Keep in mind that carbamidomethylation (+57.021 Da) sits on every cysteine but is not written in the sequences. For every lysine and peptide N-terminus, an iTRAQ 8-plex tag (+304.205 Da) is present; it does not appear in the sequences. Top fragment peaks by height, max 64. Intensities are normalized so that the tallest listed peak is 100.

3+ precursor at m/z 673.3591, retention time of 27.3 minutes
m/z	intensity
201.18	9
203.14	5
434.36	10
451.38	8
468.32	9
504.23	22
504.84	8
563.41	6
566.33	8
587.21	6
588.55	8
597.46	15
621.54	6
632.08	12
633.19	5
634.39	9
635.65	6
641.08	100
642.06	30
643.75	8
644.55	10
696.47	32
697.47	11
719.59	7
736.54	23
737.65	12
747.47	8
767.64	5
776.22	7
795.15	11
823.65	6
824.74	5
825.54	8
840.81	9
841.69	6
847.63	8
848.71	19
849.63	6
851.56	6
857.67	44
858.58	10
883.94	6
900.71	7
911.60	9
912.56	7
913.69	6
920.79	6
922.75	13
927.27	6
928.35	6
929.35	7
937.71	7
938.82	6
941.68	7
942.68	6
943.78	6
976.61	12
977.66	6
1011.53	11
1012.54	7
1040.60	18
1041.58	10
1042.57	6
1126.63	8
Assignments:
y3: 736.54
y4: 851.56
y5²⁺: 504.23
y7²⁺: 597.46
y10²⁺: 776.22
b1: 468.32
b3: 696.47
b4: 825.54
b6: 1011.53
b9²⁺: 857.67
b10²⁺: 922.75
y7-H2O²⁺: 588.55
b2-H2O: 563.41
b3 isotope: 697.47
y3 isotope: 737.65
b6 isotope: 1012.54
Call: YLDEADRDKER
Certainty: 99%
Also possible: none close
Modified residues: only the fixed ones; Chemical formula: C72[13C]14H140N24[15N]2O29; Monoisotopic mass: 2017.0690 Da; Error: -6.7 ppm; From protein: High mobility group protein 20A (Hmg20a, A0A8I6ATE6); Location: 155-165; Neutral mass: 2017.055 Da; Residues the ladder does not order: L2-D3, A5-D6

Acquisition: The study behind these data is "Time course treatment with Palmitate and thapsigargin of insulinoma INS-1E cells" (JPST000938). The biological source of the sample is Rattus rattus. Proteolytic enzyme: trypsin. The instrument in this experiment was LTQ Orbitrap Velos; ions were fragmented by CID. Fragment masses are of low resolution, good to about 0.5 m/z.